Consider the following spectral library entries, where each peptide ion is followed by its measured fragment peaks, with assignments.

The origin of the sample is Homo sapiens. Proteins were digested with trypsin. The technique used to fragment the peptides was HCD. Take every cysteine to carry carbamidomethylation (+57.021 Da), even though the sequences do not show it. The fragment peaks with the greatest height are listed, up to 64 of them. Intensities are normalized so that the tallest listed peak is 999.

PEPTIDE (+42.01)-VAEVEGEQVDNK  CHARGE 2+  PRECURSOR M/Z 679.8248
101.071 <115> Imm-Q
102.049 <47>
102.055 <352> Imm-E
110.071 <127>
114.092 <293> a1
120.081 <370>
129.065 <57>
129.102 <948> y1-H2O
130.086 <56> y1-NH3
134.027 <76>
136.076 <285>
139.631 <49>
142.086 <271> b1
147.112 <290> y1
173.092 <253> internal-AE-CO
175.119 <344>
183.113 <87>
187.071 <75> internal-EG
187.108 <89>
192.572 <50>
199.181 <64>
201.087 <999> internal-AE
201.123 <281> internal-EV-CO
202.084 <58>
213.088 <59>
213.123 <842> b2
215.138 <59>
217.082 <99>
226.119 <61>
227.102 <78>
227.174 <83>
229.118 <123> internal-EV
231.042 <72>
239.063 <53>
243.134 <85>
244.128 <85> y2-NH3
244.165 <69>
245.076 <103>
246.157 <69>
249.159 <69>
261.155 <449> y2
275.088 <64>
302.080 <126>
315.129 <70> internal-GEQ
333.188 <65>
342.166 <811> b3
366.182 <59>
376.183 <361> y3
426.161 <83>
433.198 <54>
441.233 <113> b4
475.252 <86> y4
514.161 <54>
593.285 <59>
789.367 <253> y7
900.394 <70>
918.415 <376> y8
919.403 <195>
1017.467 <233>
1374.860 <80>
Probability correct: 0.99

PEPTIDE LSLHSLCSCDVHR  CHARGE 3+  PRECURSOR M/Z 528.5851
110.071 <814> Imm-H
120.081 <217>
129.102 <474>
130.086 <250>
133.043 <572> Imm-C(cam)
136.076 <351>
138.055 <254>
147.113 <267>
171.113 <179>
173.128 <573> a2
175.119 <999> y1
199.108 <237>
201.123 <298> b2
206.127 <112> y3++
209.129 <159>
212.103 <159>
223.108 <135>
223.155 <137> internal-LH-CO
225.098 <329> internal-HS
234.145 <152>
237.123 <144>
251.150 <322> internal-LH
276.065 <109> internal-CD
295.151 <100> y2-NH3
312.178 <623> y2
312.197 <113>
320.172 <178> internal-SLH-H2O
329.146 <133>
338.182 <372> internal-SLH
352.148 <171>
352.198 <109>
369.224 <155>
399.235 <141>
407.205 <102>
411.246 <809> y3
423.270 <156> a4
425.216 <122> internal-SLHS
427.225 <102>
451.266 <112> b4
467.188 <108> y7++
482.307 <134>
500.283 <739>
502.250 <114>
505.299 <142>
510.301 <125> a5
520.287 <228> b5-H2O
526.273 <827> y4
538.297 <274> b5
584.288 <132>
626.769 <175> y10-H2O++
633.371 <158> b6-H2O
635.775 <301> y10++
651.382 <109> b6
686.303 <530> y5
757.365 <193>
773.335 <663> y6
811.420 <120> b7
819.420 <170>
856.446 <114>
888.349 <149>
898.438 <114> b8
933.366 <529> y7
1046.450 <325> y8
1133.482 <590> y9
Probability correct: 0.99

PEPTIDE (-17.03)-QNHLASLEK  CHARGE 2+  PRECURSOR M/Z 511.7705
110.072 <194> Imm-H
111.045 <32>
129.055 <28>
129.103 <357> y1-H2O
130.087 <295> y1-NH3
147.114 <517> y1
201.124 <28> internal-SL
209.057 <263> b2-NH3
226.084 <200> b2
240.136 <94>
243.135 <28> internal-LE
254.151 <43> internal-LAS-H2O
258.147 <269> y2-H2O
272.161 <40> internal-LAS
276.157 <207> y2
300.112 <26>
317.137 <53>
318.121 <163>
330.169 <26> internal-SLE
330.953 <41>
332.950 <27>
335.148 <328> a3
345.133 <50> b3-H2O
346.116 <151> b3-NH3
348.928 <73>
363.143 <999> b3
366.938 <50>
389.243 <78> y3
399.232 <114> y7++
401.208 <40> internal-ASLE
430.224 <41>
431.208 <38>
432.931 <48>
448.233 <162> a4
450.941 <124>
458.212 <43>
459.202 <66> b4-NH3
476.228 <409> b4
476.278 <137> y4
477.225 <121>
494.253 <108>
502.765 <451> precursor-H2O++
503.261 <717> precursor-NH3++
529.251 <28> b5-H2O
529.309 <28>
530.241 <68> b5-NH3
547.254 <147>
547.312 <495> y5
598.276 <30>
599.264 <55>
616.288 <272> b6-H2O
634.299 <225> b6
642.383 <34> y6-H2O
651.351 <26>
660.397 <588> y6
701.375 <36>
711.367 <35>
712.349 <51>
729.373 <265> b7-H2O
747.383 <49> b7
797.457 <185> y7
858.415 <49> b8-H2O
859.404 <57> b8-NH3
876.427 <161> b8
Probability correct: 0.99